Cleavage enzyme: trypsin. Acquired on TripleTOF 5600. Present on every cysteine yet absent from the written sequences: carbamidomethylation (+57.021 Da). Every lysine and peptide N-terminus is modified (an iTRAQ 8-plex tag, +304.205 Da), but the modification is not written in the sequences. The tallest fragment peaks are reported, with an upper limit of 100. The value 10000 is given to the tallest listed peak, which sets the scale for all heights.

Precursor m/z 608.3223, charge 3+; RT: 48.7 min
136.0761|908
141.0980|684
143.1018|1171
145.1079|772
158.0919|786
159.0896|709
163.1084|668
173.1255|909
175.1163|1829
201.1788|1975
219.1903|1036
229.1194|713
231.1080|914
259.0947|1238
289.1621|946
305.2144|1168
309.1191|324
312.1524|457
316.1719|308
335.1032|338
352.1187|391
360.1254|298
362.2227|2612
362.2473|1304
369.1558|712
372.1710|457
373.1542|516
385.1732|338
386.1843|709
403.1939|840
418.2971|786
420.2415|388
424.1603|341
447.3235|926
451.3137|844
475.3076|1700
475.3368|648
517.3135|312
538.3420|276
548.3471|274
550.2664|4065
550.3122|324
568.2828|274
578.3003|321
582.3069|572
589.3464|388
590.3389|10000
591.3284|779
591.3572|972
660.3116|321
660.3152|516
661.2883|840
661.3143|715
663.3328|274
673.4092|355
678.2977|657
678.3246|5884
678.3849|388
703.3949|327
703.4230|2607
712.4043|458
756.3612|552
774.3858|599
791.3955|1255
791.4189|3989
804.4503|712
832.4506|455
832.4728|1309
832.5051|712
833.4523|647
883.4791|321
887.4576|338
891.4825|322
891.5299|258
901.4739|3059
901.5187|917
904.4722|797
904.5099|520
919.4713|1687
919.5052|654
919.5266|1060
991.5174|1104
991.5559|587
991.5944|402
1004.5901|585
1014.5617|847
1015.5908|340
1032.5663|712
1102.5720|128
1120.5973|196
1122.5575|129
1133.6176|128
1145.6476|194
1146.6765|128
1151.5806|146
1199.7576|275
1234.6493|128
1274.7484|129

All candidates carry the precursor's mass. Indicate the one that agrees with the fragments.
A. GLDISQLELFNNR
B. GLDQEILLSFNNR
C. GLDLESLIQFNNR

Choice C (GLDLESLIQFNNR). b and y ions matched: 10 for A, 7 for B and 17 for C.

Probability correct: 0.99
Annotation:
ion	m/z
y1-NH3	158.0919
y1	175.1163
internal LD	229.1194
y2	289.1621
intact tag	305.2144
b1	362.2227
y3-NH3	386.1843
y3	403.1939
a2	447.3235
b2	475.3076
y4	550.2664
b3	590.3389
y5-NH3	661.3143
y5	678.3246
b4	703.4230
y6-NH3	774.3858
y6	791.4189
b5	832.4728
y7-NH3	887.4576
b6-H2O	901.4739
y7	904.5099
b6	919.5052
y8	991.5174
a7	1004.5901
b7-H2O	1014.5617
b7	1032.5663
y9-H2O	1102.5720
y9	1120.5973
b8	1145.6476